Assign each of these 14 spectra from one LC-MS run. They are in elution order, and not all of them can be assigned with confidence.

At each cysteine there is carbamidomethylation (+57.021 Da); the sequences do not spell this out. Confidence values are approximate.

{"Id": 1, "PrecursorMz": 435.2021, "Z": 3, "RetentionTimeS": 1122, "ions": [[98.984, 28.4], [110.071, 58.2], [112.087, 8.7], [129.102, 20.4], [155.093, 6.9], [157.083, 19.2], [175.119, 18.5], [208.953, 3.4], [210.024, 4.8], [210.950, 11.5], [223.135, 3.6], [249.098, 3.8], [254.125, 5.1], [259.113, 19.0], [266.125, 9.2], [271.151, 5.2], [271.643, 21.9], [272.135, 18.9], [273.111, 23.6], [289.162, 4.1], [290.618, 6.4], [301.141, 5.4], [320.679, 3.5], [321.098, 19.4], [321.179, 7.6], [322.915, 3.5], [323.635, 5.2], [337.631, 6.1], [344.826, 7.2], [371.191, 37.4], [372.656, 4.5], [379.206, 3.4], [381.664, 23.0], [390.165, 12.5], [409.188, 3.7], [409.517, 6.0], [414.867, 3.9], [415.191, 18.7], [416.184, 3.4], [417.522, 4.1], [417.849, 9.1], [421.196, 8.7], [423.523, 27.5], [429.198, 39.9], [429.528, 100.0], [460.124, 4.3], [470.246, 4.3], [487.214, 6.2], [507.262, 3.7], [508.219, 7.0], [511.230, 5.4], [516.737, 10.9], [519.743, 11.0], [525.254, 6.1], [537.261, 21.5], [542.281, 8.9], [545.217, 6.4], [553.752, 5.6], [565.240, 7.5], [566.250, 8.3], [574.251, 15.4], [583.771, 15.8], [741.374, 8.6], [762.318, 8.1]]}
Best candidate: HQLQEANRNR plus a calcium ion in place of two protons (+37.947 Da), site not determined
Estimated probability: 0.90
Ion assignments: H immonium 110.071 | R-NH3 immonium 112.087 | y1 175.119 | y3++ 223.135 | b2-NH3 249.098 | b2 266.125 | y2-H2O 271.151 | y4-NH3++ 271.643 | y2-NH3 272.135 | y2 289.162 | b5++ 337.631 | b3 379.206 | y6-H2O++ 390.165 | parent-H2O+++ 429.198 | parent-NH3+++ 429.528 | b4 507.262 | b8++ 508.219 | y8-NH3++ 511.230 | y8++ 519.743 | y4-NH3 542.281 | b9++ 565.240 | y9++ 583.771

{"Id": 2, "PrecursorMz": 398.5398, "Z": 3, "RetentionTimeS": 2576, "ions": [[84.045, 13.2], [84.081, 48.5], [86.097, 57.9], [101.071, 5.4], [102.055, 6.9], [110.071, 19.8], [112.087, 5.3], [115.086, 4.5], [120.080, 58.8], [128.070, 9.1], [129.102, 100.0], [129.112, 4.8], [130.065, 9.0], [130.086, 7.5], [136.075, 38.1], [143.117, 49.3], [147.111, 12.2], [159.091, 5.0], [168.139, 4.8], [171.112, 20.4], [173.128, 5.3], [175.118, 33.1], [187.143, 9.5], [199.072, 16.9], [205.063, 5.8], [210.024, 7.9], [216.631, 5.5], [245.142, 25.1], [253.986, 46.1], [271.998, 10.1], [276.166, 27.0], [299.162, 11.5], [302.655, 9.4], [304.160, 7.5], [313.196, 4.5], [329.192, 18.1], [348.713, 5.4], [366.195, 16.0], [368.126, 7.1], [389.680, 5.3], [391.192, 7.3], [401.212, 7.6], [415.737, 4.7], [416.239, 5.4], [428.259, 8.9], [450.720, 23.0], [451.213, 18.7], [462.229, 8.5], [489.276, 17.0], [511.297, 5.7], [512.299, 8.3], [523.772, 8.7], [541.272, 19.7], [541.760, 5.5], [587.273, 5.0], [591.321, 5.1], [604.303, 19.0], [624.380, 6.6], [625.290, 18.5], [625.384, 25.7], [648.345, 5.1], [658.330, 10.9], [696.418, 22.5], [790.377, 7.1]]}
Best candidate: FKQWN[+0.9840]GKER
Estimated probability: 0.99
Ion assignments: E-H2O immonium 84.045 | K-NH3 immonium 84.081 | Q immonium 101.071 | E immonium 102.055 | R-NH3 immonium 112.087 | F immonium 120.080 | R immonium 129.112 | W immonium 159.091 | y1 175.118 | y3++ 216.631 | y4++ 245.142 | b2 276.166 | y5++ 302.655 | y2 304.160 | y7-H2O++ 450.720 | y7-NH3++ 451.213 | y4 489.276 | y8++ 523.772 | y5-NH3 587.273 | y5 604.303 | y6 790.377

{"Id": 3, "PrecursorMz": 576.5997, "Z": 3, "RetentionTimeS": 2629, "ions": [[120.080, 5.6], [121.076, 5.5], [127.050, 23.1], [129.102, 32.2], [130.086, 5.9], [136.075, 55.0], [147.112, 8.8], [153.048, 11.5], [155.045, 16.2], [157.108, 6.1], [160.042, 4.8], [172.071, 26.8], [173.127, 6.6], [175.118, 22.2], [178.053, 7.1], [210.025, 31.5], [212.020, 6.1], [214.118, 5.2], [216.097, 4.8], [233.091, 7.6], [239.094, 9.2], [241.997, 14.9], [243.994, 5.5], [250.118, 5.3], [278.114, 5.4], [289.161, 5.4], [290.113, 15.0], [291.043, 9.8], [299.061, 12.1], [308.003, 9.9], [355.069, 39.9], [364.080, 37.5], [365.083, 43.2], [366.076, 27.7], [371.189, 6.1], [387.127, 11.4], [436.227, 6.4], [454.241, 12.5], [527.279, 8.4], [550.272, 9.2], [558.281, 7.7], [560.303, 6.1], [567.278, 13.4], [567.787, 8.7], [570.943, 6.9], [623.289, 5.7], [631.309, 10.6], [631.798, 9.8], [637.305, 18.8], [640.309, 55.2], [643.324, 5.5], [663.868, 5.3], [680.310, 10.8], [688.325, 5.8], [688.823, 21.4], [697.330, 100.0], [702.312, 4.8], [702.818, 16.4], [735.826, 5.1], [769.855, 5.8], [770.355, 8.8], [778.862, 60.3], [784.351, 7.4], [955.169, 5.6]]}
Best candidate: GNYNESR[+28.0313]GGQSNFNR
Estimated probability: 0.80
Ion assignments: F immonium 120.080 | Y immonium 136.075 | b2-NH3 155.045 | y1-H2O 157.108 | b2 172.071 | y1 175.118 | int(QS) 216.097 | int(NY-CO) 250.118 | int(NY) 278.114 | y2 289.161 | y3 436.227 | y4 550.272 | y10-NH3++ 567.278 | y11-H2O++ 631.309 | y11-NH3++ 631.798 | y5 637.305 | y11++ 640.309 | y12-H2O++ 688.325 | y12-NH3++ 688.823 | y12++ 697.330 | y13-H2O++ 769.855 | y13-NH3++ 770.355 | y13++ 778.862

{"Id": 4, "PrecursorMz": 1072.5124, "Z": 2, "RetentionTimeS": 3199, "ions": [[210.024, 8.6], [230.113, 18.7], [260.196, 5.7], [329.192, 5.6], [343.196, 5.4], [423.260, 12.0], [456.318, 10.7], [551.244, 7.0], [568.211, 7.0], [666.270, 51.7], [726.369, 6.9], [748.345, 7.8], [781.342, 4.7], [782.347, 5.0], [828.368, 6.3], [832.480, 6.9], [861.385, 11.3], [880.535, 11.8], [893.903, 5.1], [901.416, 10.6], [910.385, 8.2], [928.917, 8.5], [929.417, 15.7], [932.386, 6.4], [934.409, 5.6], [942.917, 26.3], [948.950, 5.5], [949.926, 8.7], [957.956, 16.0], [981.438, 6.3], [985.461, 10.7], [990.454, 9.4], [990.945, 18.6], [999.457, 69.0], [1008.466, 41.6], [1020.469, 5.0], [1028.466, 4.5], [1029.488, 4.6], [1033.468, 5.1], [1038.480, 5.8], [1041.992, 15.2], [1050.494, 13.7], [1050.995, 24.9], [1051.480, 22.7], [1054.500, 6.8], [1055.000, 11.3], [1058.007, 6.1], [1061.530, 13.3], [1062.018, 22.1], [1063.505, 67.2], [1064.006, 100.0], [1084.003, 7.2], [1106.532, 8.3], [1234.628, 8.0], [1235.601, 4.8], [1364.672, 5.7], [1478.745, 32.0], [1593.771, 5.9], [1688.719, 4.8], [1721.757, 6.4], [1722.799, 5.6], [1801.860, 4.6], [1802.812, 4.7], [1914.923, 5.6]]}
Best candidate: TQLGEDHEKTKESSEYLK with a sodium ion in place of a proton (+21.982 Da); the site is not settled
Estimated probability: 0.90
Ion assignments: b2 230.113 | y2 260.196 | b3 343.196 | y3 423.260 | b5 551.244 | b6 666.270 | y6 726.369 | b15++ 861.385 | y15++ 901.416 | b16-NH3++ 934.409 | b16++ 942.917 | y16-H2O++ 948.950 | y16++ 957.956 | b17-H2O++ 990.454 | b17-NH3++ 990.945 | b17++ 999.457 | parent-H2O++ 1063.505 | parent-NH3++ 1064.006 | y12 1478.745 | y13 1593.771 | b15 1721.757 | y16 1914.923

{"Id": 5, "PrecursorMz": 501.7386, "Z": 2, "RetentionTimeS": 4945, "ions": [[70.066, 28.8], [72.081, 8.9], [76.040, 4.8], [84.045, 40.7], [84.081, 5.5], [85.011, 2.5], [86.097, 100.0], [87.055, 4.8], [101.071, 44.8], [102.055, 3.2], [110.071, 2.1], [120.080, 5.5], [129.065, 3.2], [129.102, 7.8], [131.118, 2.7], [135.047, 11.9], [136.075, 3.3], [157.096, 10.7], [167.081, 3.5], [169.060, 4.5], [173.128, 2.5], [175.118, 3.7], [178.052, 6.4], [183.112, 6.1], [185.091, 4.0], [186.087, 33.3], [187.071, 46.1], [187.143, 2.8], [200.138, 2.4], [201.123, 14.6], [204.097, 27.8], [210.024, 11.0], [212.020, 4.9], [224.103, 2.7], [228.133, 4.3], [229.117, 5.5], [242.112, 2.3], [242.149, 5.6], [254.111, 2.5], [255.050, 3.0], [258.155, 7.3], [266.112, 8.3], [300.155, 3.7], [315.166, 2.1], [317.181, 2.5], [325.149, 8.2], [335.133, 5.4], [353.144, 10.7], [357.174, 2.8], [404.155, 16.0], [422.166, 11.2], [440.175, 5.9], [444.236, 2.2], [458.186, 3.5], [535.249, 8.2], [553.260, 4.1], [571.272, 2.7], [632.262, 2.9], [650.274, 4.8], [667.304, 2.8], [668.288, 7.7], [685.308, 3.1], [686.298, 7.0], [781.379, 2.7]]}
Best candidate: EGPSSLN[+0.9840]LQG
Estimated probability: 0.98
Ion assignments: P immonium 70.066 | y1 76.040 | E-H2O immonium 84.045 | L/I immonium 86.097 | Q immonium 101.071 | a1 102.055 | int(PS-CO) 157.096 | int(PS-H2O) 167.081 | b2-H2O 169.060 | int(SL-CO) 173.128 | int(SL-H2O) 183.112 | int(PS) 185.091 | y2-H2O 186.087 | b2 187.071 | int(SL) 201.123 | y2 204.097 | int(GPS-H2O) 224.103 | int(LN[+0.9840]) 229.117 | int(GPS) 242.112 | int(LQ) 242.149 | b3-H2O 266.112 | y3-NH3 300.155 | y3 317.181 | b4-H2O 353.144 | int(N[+0.9840]LQ) 357.174 | b5-H2O 440.175 | b5 458.186 | b6-H2O 553.260 | b6 571.272 | b7-H2O 668.288 | b7 686.298

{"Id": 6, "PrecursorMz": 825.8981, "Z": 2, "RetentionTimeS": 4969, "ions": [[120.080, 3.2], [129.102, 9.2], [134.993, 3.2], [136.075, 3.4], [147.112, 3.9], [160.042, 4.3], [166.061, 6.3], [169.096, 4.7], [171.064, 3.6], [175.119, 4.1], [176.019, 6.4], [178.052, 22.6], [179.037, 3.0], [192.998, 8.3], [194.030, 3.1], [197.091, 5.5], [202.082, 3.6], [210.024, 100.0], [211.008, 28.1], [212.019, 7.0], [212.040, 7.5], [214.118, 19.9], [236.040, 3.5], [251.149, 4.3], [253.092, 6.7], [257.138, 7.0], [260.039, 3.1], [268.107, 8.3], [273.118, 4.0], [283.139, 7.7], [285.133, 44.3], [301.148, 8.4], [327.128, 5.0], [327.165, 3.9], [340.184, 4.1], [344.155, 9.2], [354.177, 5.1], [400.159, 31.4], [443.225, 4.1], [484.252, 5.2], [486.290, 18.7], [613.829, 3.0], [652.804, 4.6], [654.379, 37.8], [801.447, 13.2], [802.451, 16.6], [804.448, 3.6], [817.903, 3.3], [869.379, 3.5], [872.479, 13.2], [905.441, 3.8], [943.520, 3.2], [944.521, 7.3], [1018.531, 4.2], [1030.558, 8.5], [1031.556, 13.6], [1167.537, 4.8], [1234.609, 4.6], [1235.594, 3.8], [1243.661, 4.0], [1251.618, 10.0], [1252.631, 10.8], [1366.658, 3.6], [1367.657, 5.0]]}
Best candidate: FHDPDSAVVAQHLTN
Estimated probability: 0.65
Ion assignments: F immonium 120.080 | a2 257.138 | b2 285.133 | b3 400.159 | y4 484.252 | b12++ 652.804 | b8 869.379 | b11 1167.537 | y12-NH3 1234.609 | y12 1251.618 | y12 isotope 1252.631 | y13 1366.658 | y13 isotope 1367.657

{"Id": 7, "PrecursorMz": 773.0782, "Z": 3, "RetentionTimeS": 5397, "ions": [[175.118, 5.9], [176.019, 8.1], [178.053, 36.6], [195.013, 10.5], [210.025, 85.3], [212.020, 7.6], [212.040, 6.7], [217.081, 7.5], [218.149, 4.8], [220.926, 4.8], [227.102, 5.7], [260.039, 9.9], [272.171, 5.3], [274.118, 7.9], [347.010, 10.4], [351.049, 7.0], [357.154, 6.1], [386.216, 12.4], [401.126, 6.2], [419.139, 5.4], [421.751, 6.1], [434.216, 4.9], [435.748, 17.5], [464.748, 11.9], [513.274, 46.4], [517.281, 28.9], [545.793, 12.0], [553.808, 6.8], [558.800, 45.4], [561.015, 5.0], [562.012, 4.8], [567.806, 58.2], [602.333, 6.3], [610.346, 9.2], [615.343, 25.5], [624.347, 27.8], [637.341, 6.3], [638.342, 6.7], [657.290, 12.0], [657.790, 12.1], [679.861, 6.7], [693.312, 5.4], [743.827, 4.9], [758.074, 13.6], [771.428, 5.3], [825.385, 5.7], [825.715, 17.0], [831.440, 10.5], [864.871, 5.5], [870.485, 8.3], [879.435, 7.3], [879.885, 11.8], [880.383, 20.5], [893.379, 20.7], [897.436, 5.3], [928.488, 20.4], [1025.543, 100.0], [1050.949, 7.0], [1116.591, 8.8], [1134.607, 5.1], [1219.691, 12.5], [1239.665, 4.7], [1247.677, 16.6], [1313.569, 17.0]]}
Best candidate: no reliable match

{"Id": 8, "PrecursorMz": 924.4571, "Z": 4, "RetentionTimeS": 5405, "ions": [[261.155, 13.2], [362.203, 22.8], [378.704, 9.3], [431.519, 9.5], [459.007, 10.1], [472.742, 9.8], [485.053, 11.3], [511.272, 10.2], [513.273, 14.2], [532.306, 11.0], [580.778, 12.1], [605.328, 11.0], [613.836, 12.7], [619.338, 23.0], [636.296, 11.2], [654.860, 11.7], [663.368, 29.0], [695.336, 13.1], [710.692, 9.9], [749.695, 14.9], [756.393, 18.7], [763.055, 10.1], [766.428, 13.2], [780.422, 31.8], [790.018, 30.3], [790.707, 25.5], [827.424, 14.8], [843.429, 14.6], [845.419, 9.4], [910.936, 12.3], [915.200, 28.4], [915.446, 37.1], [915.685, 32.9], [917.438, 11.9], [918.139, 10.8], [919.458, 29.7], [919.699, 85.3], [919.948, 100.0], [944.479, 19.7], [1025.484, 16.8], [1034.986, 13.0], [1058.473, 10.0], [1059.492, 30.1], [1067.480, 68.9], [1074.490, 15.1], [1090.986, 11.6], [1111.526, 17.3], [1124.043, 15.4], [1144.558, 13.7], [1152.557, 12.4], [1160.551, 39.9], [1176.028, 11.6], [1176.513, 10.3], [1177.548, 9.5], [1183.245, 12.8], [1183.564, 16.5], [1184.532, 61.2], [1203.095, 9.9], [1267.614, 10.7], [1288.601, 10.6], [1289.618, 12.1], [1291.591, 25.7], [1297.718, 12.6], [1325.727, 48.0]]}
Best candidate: QLRDWKSQLAVPHPETQDSSTQTDTSHSGITNK with an M+2 precursor
Estimated probability: 0.99
Ion assignments: y2 261.155 | y3 362.203 | y7++ 378.704 | y9++ 472.742 | b4 513.273 | y5 532.306 | y11++ 580.778 | b10-NH3++ 605.328 | b10++ 613.836 | y6 619.338 | y12-NH3++ 636.296 | b11-NH3++ 654.860 | b11++ 663.368 | y13++ 695.336 | b18+++ 710.692 | y7 756.393 | b13++ 780.422 | y22+++ 790.018 | y8 843.429 | parent-H2O++++ 919.458 | parent-NH3++++ 919.699 | parent-NH3++++ isotope 919.948 | y9 944.479 | b27+++ 1025.484 | y20-H2O++ 1058.473 | y10 1059.492 | y20++ 1067.480 | b20++ 1152.557 | y11 1160.551 | y22-NH3++ 1176.028 | y22++ 1184.532 | b21++ 1203.095 | y12 1288.601 | b11 1325.727

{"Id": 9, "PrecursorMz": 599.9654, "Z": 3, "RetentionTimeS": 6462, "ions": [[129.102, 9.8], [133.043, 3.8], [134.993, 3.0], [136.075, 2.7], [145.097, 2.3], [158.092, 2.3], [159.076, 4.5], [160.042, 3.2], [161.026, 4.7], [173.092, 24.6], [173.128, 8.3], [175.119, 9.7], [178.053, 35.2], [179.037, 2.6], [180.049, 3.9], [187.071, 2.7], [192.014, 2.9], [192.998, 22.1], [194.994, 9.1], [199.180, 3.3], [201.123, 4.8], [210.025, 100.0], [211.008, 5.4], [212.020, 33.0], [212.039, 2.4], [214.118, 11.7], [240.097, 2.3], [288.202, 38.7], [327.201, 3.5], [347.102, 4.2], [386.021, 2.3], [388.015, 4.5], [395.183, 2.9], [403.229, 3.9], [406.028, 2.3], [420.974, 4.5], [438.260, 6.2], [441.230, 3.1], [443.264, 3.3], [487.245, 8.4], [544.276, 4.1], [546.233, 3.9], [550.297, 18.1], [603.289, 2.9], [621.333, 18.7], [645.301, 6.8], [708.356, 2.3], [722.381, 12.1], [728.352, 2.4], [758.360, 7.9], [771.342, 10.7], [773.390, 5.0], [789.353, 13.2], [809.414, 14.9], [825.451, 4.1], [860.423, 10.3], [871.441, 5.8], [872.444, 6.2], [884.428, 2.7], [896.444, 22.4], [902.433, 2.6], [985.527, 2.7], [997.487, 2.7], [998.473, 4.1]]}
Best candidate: N[+0.9840]ACKAVGSISSTAFDIR
Estimated probability: 0.99
Ion assignments: C(cam) immonium 133.043 | y1-NH3 158.092 | a2 159.076 | y1 175.119 | b2 187.071 | y2 288.202 | b3 347.102 | b8++ 395.183 | y3 403.229 | b5 546.233 | y4 550.297 | y5 621.333 | b6 645.301 | y6 722.381 | b8-H2O 771.342 | b8 789.353 | y7 809.414 | b9-H2O 884.428 | y8 896.444 | b9 902.433

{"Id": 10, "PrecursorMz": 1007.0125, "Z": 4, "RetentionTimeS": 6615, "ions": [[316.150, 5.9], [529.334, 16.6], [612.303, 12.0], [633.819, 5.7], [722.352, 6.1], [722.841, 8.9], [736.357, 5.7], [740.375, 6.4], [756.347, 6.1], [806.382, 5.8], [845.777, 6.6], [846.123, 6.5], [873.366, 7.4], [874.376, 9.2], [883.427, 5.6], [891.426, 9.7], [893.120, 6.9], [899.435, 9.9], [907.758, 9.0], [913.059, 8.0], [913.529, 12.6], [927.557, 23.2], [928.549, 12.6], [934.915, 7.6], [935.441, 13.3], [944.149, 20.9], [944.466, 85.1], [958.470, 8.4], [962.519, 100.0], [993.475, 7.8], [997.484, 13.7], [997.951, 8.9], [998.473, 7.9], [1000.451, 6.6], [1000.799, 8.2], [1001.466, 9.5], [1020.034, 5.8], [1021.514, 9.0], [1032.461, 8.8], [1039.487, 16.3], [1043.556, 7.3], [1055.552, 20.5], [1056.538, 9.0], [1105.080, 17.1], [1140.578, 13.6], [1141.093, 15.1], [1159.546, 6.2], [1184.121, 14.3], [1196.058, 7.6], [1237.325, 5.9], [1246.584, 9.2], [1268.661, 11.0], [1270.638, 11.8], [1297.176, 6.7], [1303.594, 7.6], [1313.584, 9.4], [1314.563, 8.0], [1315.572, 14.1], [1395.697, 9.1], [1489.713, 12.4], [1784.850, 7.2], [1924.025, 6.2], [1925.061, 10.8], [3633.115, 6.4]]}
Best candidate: SVEPSEVKQ[+0.9840]ATSTSGPASAVADPPSTEKEIDPTSIPTAIK with an M+1 precursor
Estimated probability: 0.90
Ion assignments: b3 316.150 | y5 529.334 | b15-H2O++ 736.357 | y25+++ 845.777 | b19-H2O++ 899.435 | y9 927.557 | y18++ 962.519 | b21++ 993.475 | y19++ 1020.034 | b10-NH3 1039.487 | y20++ 1055.552 | b10 1056.538 | y21++ 1105.080 | y23++ 1184.121 | b15 1489.713 | y18 1924.025

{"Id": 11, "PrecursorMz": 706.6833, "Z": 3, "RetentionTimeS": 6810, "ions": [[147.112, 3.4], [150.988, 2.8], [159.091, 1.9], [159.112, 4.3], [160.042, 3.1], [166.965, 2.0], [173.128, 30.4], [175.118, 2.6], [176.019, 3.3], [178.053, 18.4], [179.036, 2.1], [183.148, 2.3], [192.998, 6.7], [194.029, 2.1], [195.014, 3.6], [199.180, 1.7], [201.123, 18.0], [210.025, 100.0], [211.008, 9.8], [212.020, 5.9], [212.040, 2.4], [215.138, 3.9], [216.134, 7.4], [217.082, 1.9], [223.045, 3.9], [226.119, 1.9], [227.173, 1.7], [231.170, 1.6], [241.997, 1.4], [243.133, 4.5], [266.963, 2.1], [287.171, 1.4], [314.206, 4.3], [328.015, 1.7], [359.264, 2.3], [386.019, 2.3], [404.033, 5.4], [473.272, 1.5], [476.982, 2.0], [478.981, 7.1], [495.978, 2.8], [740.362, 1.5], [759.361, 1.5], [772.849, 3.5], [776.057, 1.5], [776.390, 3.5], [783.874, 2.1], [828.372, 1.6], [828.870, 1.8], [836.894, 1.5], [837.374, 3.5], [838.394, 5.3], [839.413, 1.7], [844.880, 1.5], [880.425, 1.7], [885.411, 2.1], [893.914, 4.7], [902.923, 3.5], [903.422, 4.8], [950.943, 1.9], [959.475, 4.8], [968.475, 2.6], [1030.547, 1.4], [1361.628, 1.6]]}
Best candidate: SLLEGQEDHYNN[+0.9840]LSASKVL
Estimated probability: 0.30
Runners-up: SLLEGQEDHYN[+0.9840]NLSASKVL, 0.30; SLLEGQ[+0.9840]EDHYNNLSASKVL, 0.05
The site of the modification is ambiguous.
Ion assignments for the leading candidate: a2 173.128 | b2 201.123 | y4-NH3++ 215.138 | y2 231.170 | int(ASK) 287.171 | b3 314.206 | y3 359.264 | y15++ 838.394 | y16-H2O++ 893.914 | y16++ 902.923 | y16++ isotope 903.422 | y17-NH3++ 950.943

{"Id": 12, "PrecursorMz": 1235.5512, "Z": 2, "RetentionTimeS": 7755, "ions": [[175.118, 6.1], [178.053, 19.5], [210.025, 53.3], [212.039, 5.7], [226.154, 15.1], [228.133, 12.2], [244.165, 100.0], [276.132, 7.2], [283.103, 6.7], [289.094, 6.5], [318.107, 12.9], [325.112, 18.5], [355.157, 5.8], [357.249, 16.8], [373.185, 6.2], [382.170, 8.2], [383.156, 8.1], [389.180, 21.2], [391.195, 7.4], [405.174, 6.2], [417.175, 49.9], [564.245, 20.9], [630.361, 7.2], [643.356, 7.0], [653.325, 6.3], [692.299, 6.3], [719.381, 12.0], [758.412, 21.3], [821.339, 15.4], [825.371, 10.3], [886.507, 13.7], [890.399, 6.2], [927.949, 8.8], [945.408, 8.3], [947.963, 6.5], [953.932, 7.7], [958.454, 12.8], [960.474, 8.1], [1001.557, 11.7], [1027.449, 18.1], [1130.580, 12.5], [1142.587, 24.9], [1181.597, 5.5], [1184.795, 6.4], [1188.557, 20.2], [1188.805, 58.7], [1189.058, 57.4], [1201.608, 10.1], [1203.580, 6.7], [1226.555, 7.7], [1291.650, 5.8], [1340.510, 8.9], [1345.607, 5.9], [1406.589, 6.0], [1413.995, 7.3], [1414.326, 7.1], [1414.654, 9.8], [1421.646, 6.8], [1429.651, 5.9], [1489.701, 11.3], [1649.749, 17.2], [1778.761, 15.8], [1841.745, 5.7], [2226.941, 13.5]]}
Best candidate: YN[-17.0265]GVFQECCQAEDKGACLLPK
Estimated probability: 0.70
Ion assignments: y2-H2O 226.154 | y2 244.165 | int(FQ) 276.132 | int(CQ) 289.094 | b3 318.107 | y3 357.249 | a4 389.180 | int(FQE) 405.174 | b4 417.175 | b5 564.245 | y5 630.361 | b6 692.299 | y7 758.412 | b7 821.339 | y14++ 825.371 | y8 886.507 | y16-NH3++ 945.408 | y16++ 953.932 | y9 1001.557 | y17++ 1027.449 | y10 1130.580 | y11 1201.608 | parent-H2O++ 1226.555 | b11 1340.510 | y13 1489.701 | y14 1649.749 | y15 1778.761 | b19 2226.941

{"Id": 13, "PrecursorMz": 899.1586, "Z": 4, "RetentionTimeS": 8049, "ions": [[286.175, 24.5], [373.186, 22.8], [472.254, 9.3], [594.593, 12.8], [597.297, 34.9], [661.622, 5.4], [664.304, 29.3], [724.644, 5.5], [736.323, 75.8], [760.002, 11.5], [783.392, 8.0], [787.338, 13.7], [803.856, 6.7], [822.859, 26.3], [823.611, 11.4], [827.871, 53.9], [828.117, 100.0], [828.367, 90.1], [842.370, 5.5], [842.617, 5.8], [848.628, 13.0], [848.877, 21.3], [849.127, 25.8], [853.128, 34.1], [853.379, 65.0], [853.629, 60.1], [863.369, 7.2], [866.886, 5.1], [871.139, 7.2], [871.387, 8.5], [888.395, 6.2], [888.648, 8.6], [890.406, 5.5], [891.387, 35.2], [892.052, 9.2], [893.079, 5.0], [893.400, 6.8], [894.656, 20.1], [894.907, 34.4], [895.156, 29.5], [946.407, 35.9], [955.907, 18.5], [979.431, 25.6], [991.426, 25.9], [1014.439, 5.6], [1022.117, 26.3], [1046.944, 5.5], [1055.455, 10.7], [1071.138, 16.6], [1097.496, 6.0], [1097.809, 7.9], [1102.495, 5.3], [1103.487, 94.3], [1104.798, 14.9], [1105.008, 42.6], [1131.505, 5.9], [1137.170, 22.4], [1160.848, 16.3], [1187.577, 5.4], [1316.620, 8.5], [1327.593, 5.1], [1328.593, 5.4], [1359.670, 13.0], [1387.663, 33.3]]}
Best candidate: no peptide assigned

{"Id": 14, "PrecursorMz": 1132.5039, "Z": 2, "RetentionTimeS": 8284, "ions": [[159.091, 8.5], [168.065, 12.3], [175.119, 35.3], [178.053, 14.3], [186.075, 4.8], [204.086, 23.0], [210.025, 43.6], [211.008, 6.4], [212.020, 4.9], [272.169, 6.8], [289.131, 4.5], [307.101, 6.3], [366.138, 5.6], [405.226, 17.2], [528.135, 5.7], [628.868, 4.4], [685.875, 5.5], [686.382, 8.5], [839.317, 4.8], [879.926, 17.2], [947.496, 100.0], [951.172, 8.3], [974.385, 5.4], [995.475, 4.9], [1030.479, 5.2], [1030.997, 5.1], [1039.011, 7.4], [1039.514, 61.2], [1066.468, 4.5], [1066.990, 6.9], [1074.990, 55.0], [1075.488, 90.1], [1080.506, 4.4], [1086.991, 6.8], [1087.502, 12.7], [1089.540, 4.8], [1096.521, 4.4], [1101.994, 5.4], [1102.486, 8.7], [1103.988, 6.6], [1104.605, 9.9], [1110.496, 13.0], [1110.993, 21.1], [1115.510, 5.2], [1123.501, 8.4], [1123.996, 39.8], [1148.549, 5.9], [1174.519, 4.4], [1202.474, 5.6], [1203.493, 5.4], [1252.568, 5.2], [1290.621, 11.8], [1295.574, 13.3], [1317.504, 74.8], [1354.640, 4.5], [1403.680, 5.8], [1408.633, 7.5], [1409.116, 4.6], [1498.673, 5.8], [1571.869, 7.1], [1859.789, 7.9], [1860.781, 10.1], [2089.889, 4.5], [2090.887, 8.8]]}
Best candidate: no reliable match

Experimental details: Species listed for the study: Homo sapiens and Mus musculus. The digesting enzyme was trypsin. Spectra from Q Exactive.